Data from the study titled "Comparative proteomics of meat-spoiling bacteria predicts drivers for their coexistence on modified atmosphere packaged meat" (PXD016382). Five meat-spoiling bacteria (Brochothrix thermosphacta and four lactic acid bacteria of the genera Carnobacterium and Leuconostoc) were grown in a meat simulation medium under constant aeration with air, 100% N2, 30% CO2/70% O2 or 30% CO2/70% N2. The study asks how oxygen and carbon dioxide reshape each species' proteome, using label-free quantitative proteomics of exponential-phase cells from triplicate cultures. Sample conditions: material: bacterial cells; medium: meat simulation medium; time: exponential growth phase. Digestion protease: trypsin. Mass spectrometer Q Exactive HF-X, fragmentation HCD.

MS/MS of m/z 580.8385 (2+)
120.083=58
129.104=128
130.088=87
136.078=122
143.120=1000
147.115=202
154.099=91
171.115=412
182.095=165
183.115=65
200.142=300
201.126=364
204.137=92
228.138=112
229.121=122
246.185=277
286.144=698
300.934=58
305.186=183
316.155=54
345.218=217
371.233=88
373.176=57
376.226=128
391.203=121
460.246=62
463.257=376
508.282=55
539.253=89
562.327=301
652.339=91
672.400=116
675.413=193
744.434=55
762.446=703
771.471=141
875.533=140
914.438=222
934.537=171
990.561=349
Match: GIDISLVSATGK
Conf.: 99%
Mods: none; Elemental formula: C50H89N13O18; Theoretical neutral mass: 1159.6449 Da; Error: +15.1 ppm; Share of listed intensity explained: 69%; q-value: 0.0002; Observed mass: 1159.662 Da
Fragment annotation:
- 147.12: y1
- 204.14: y2
- 305.19: y3
- 376.23: y4
- 463.26: y5
- 562.33: y6
- 675.41: y7
- 762.45: y8
- 875.53: y9
- 990.56: y10
- 171.12: b2
- 286.14: b3
- 129.10: y1-H2O
- 130.09: y1-NH3
- 744.43: y8-H2O
- 143.12: a2
- 183.12: internal IS-H2O
- 201.13: internal IS
- 229.12: internal ID
- 316.16: internal DIS
- 371.23: internal LVSA
Probably mixed in: NLYVVIDPTK (2+), giving b2 228.14, y3 345.22, b3 391.20, y4 460.25, y6 672.40, y7 771.47, y8 934.54